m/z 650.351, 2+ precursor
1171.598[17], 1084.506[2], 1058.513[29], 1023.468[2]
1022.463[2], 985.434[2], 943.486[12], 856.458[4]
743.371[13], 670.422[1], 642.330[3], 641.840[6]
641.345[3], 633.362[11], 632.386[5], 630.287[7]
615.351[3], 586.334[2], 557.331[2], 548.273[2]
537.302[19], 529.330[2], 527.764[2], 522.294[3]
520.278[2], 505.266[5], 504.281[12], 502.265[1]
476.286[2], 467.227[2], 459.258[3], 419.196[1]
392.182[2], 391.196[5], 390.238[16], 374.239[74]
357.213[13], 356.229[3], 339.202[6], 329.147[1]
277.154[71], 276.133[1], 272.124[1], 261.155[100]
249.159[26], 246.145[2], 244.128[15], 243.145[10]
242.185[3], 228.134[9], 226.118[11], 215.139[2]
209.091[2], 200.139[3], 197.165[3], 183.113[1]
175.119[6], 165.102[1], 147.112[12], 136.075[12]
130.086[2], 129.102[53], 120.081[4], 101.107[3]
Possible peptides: {"KLDSIIYYER": 0.99}
PTMs: none
Elemental formula: C60H94N14O18
Monoisotopic mass: 1298.6871 Da
Matched intensity: 24%
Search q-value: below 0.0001
Neutral mass: 1298.687 Da
Residues whose order the peaks leave open: Y8-E9
Marked peaks:
* 101.107 = a1+
* 136.075 = immonium Y
* 175.119 = y1+
* 242.185 = b2+
* 339.202 = b3-H2O+
* 357.213 = b3+
* 390.238 = int IIY
* 467.227 = y3+
* 529.330 = a5+
* 557.331 = b5+
* 630.287 = y4+
* 641.345 = parent-H2O++
* 641.840 = parent-NH3++
* 743.371 = y5+
* 856.458 = y6+
* 943.486 = y7+
* 1058.513 = y8+
* 1171.598 = y9+

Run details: Protease for the digest: trypsin. The measurements used Orbitrap Exploris 480 as the mass spectrometer and HCD for fragmentation.